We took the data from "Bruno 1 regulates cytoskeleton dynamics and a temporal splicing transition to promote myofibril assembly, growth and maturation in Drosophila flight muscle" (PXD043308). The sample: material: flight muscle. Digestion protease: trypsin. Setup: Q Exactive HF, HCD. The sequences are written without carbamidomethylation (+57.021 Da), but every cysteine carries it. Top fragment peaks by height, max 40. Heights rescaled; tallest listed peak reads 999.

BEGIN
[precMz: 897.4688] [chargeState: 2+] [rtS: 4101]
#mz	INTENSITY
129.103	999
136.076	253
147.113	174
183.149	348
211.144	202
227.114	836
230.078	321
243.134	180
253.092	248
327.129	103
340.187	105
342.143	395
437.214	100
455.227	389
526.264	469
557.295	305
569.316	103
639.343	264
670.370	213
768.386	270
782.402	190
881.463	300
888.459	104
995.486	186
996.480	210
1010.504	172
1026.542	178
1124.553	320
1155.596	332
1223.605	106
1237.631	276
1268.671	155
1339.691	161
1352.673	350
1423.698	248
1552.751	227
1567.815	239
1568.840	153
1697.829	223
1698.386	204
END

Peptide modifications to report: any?
Negative.

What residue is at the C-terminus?
Alanine, A.

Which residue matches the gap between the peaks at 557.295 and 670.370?
The interval measures 113.075 and matches leucine or isoleucine (L/I), residue mass 113.084.

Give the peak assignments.
227.114	y2
243.134	internal LE
253.092	internal DH
342.143	y3
437.214	y4-H2O
455.227	y4
526.264	y5
557.295	b5
639.343	y6
670.370	b6
768.386	y7
881.463	y8
888.459	precursor-H2O^2
1010.504	y9
1026.542	b9
1124.553	y10
1155.596	b10
1237.631	y11
1268.671	b11
1339.691	b12
1352.673	y12
1423.698	y13
1552.751	y14
1567.815	b14

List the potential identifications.
1) KLEADINELEIALDHA	firm

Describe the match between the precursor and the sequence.
The m/z calculates to 897.4676, so the error is +1.3 ppm.

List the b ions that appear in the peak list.
b5, b6, b9, b10, b11, b12 and b14.